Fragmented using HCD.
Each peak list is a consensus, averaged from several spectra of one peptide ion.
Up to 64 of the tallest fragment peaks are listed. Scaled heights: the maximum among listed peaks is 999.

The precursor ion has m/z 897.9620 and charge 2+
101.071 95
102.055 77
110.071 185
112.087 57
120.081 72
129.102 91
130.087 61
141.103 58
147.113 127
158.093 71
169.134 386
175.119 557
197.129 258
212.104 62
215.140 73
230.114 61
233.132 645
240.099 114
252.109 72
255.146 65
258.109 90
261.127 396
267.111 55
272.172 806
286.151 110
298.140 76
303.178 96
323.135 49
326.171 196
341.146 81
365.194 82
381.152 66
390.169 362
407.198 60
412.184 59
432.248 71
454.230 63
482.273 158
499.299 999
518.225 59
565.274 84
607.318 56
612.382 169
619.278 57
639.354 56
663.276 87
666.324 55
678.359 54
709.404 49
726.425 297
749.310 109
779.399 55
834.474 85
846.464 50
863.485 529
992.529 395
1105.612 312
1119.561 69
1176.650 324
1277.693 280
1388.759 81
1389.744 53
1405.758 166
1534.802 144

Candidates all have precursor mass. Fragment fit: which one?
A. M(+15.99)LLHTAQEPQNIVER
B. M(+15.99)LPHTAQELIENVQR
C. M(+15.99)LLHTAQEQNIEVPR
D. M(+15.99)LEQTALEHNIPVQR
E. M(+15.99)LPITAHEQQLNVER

Answer: D

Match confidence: confident, 99%
Fragment assignments: imm Q (101.071), imm E (102.055), imm H (110.071), imm R-NH3 (112.087), y1-NH3 (158.093), y1 (175.119), b2-CH4SO (197.129), QT-H2O internal (212.104), QT internal (230.114), a2 (233.132), EQ-H2O internal (240.099), HN internal (252.109), EQ internal (258.109), b2 (261.127), EH internal (267.111), y2-NH3 (286.151), y2 (303.178), b3-CH4SO (326.171), HNI internal (365.194), EHN internal (381.152), b3 (390.169), y7²⁺ (432.248), b4-CH4SO (454.230), y4-NH3 (482.273), y4 (499.299), b4 (518.225), y5 (612.382), b5 (619.278), y11²⁺ (639.354), y6-NH3 (709.404), y6 (726.425), y7-NH3 (846.464), y7 (863.485), y8 (992.529), y9 (1105.612), y10 (1176.650), y11 (1277.693), y12 (1405.758), y13 (1534.802)